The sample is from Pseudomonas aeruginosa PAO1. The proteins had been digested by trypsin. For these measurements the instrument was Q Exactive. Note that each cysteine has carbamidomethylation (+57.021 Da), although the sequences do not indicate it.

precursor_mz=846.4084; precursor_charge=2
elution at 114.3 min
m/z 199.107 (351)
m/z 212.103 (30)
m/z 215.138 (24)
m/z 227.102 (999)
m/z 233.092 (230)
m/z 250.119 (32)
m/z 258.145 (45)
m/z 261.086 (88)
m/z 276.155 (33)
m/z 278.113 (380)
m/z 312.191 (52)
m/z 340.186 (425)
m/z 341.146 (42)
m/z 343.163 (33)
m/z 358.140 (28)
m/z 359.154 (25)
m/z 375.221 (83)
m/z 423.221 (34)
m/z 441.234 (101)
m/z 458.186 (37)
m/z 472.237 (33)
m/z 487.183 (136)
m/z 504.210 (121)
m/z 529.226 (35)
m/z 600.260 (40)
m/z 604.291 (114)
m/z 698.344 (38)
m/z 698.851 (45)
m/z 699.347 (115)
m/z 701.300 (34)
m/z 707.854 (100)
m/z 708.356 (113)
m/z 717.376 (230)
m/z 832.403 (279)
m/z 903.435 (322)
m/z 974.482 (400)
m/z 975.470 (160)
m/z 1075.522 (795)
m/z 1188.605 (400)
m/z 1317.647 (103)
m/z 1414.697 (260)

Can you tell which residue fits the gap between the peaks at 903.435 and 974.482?
The gap is 71.047, which matches alanine (A), residue mass 71.037.

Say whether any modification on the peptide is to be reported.
No.

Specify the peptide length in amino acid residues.
The peptide is 15 residues long.

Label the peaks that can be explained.
276.155 is y2, 375.221 is y3, 604.291 is y5, 717.376 is y6, 832.403 is y7, 903.435 is y8, 974.482 is y9, 1075.522 is y10, 1188.605 is y11, 1317.647 is y12, 1414.697 is y13, 707.854 is y13²⁺, 278.113 is b2, 504.210 is b4, 258.145 is y2-H2O, 472.237 is y4-H2O, 698.851 is y13-H2O²⁺, 699.347 is y13-NH3²⁺, 261.086 is b2-NH3, 358.140 is b3-NH3, 487.183 is b4-NH3, 600.260 is b5-NH3, 250.119 is a2, 199.107 is PE-CO internal, 212.103 is NP internal, 215.138 is IT internal, 227.102 is PE internal, 340.186 is PEI internal, 341.146 is NPE internal, 359.154 is TAAD internal, 441.234 is PEIT internal, 458.186 is DLND internal, 708.356 is y13²⁺ M+1

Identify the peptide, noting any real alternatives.
YNPEITAADLNDVEK (99%)